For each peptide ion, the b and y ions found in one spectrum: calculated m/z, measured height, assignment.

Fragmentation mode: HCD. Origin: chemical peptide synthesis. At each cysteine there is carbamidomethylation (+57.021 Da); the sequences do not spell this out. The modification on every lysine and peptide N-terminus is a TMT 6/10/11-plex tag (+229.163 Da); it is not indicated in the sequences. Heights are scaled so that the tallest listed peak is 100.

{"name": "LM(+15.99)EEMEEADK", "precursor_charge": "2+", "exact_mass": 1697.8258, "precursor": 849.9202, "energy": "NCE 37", "productMz": [343.254, 376.276, 490.290, 491.303, 562.340, 619.332, 691.382, 748.375, 820.425, 879.415, 951.465, 1008.458, 1080.508, 1137.500, 1208.538, 1209.551, 1323.565, 1356.586], "y": [42, 100, 4, 17, 27, 3, 19, 5, 13, 3, 19, 3, 10, 4, 2, 10, 4, 1], "ann": ["b1", "y1", "b2", "y2", "y3", "b3", "y4", "b4", "y5", "b5", "y6", "b6", "y7", "b7", "b8", "y8", "b9", "y9"]}

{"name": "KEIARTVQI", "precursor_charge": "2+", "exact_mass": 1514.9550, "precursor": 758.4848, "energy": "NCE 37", "productMz": [260.160, 450.800, 528.850, 579.374, 587.428, 616.378, 628.908, 687.415, 692.937, 716.471, 800.499, 829.555, 900.592, 929.541, 1256.809], "y": [23, 18, 66, 43, 49, 20, 61, 33, 100, 69, 52, 23, 25, 30, 13], "ann": ["y2", "b4 2+", "b5 2+", "b6 2+", "b1", "y5", "b7 2+", "y6", "b8 2+", "b2", "y7", "b3", "b4", "y8", "b7"]}

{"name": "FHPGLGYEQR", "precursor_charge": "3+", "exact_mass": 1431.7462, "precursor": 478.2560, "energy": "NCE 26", "productMz": [175.119, 257.652, 303.178, 306.179, 334.690, 377.239, 391.232, 419.742, 432.220, 460.235, 501.274, 514.298, 565.795, 595.283, 629.825, 652.305, 668.372, 765.389, 822.410, 919.463], "y": [6, 8, 12, 4, 37, 29, 14, 10, 6, 100, 3, 94, 8, 8, 1, 46, 2, 22, 27, 7], "ann": ["y1", "b2 2+", "y2", "b3 2+", "b4 2+", "b1", "b5 2+", "b6 2+", "y3", "y8 2+", "b7 2+", "b2", "b8 2+", "y4", "b9 2+", "y5", "b4", "y6", "y7", "y8"]}

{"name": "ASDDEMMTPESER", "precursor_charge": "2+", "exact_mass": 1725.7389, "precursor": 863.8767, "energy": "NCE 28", "productMz": [175.119, 301.207, 391.194, 503.266, 617.289, 618.293, 1109.460, 1110.464, 1224.487], "y": [67, 33, 33, 100, 33, 100, 67, 67, 33], "ann": ["y1", "b1", "y3", "b3", "y5", "b4", "y9", "b8", "y10"]}

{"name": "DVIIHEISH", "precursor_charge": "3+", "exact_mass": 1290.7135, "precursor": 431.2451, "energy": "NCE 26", "productMz": [156.077, 243.109, 311.651, 345.197, 356.193, 368.193, 404.250, 444.266, 468.771, 474.269, 485.235, 525.313, 557.350, 568.829, 622.294, 670.434, 735.378, 807.493, 848.462], "y": [38, 15, 38, 8, 11, 8, 22, 46, 30, 1, 26, 7, 100, 18, 38, 66, 7, 2, 1], "ann": ["y1", "y2", "y5 2+", "b1", "y3", "y6 2+", "b5 2+", "b2", "b6 2+", "y8 2+", "y4", "b7 2+", "b3", "b8 2+", "y5", "b4", "y6", "b5", "y7"]}

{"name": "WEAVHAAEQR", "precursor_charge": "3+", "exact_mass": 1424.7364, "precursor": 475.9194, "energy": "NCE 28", "productMz": [175.119, 303.178, 356.180, 405.714, 416.250, 426.732, 432.220, 441.233, 462.250, 497.769, 503.257, 545.292, 562.290, 574.294, 616.329, 626.320, 711.353, 715.398, 810.422, 852.457], "y": [5, 31, 80, 4, 3, 66, 8, 6, 27, 13, 50, 17, 19, 100, 54, 3, 24, 87, 2, 1], "ann": ["y1", "y2", "y6 2+", "y7 2+", "b1", "b5 2+", "y3", "y8 2+", "b6 2+", "b7 2+", "y4", "b2", "b8 2+", "y5", "b3", "b9 2+", "y6", "b4", "y7", "b5"]}

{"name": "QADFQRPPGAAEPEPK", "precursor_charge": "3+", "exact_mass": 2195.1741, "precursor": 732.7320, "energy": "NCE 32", "productMz": [120.081, 237.168, 350.216, 358.229, 376.276, 429.266, 473.328, 488.264, 536.790, 544.293, 562.811, 602.371, 611.337, 613.828, 649.346, 684.865, 689.388, 691.361, 699.424, 749.386, 753.417, 797.912, 819.420, 826.952, 828.466, 862.434, 884.465, 899.504, 919.984, 970.541, 975.521, 1027.562, 1124.615, 1221.668, 1497.765, 1723.860], "y": [1, 2, 7, 27, 6, 9, 100, 45, 2, 68, 2, 3, 37, 3, 5, 7, 5, 9, 70, 71, 3, 4, 10, 70, 11, 53, 12, 6, 40, 3, 14, 4, 4, 18, 7, 2], "ann": ["immonium F", "y2 2+", "y4 2+", "b1", "y1", "b2", "y2", "b6 2+", "b7 2+", "b3", "y9 2+", "y3", "y10 2+", "b9 2+", "b10 2+", "b11 2+", "y11 2+", "b4", "y4", "b12 2+", "y12 2+", "b13 2+", "b5", "y13 2+", "y5", "b14 2+", "y14 2+", "y6", "y15 2+", "y7", "b6", "y8", "y9", "y10", "b12", "b14"]}

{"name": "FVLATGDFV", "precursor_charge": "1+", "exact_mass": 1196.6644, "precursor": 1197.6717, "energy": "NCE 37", "productMz": [265.155, 377.239, 476.307, 589.391, 660.428, 761.476, 818.497, 933.524], "y": [2, 100, 86, 51, 23, 4, 2, 8], "ann": ["y2", "b1", "b2", "b3", "b4", "b5", "b6", "b7"]}